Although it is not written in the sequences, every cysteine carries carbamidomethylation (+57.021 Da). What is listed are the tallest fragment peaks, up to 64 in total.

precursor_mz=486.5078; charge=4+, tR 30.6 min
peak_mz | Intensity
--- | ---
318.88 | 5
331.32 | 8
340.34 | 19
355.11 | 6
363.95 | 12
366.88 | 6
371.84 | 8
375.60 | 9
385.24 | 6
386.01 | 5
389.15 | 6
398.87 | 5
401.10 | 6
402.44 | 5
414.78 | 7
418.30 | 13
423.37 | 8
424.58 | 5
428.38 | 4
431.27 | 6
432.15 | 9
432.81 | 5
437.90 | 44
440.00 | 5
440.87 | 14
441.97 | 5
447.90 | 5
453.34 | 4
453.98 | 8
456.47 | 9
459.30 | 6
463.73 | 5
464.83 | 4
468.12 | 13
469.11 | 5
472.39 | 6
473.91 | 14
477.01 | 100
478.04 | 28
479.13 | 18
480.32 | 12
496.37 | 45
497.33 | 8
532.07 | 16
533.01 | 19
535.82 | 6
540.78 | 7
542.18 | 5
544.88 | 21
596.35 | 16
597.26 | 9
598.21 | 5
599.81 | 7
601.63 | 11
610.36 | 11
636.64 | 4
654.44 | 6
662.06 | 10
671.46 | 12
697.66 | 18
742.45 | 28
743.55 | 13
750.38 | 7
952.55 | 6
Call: [Formyl]-KGQHAAEIQPLAQSHATK
Est. probability: 0.80
Other candidates: something else (confidence 0.20)
Neutral mass: 1942.002 Da
Assigned peaks: y4 = 456.47, y6 = 671.46, y7 = 742.45, y7++ = 371.84, y9 = 952.55, y9++ = 477.01, y12++ = 662.06, y13++ = 697.66, b7 = 750.38, b9++ = 496.37, b9+++ = 331.32, b10++ = 544.88, b11++ = 601.63, y7 13C = 743.55

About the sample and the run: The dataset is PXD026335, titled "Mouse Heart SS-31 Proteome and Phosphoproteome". Sample origin: Mus musculus. Sample conditions: material: heart; extract: phosphopeptide enrichment (Fe-IMAC); method: LTQ Orbitrap Velos, CID ion trap MS/MS. Protease for the digest: trypsin. Fragmentation | CID. MS2 resolution: low (0.5 m/z tolerance).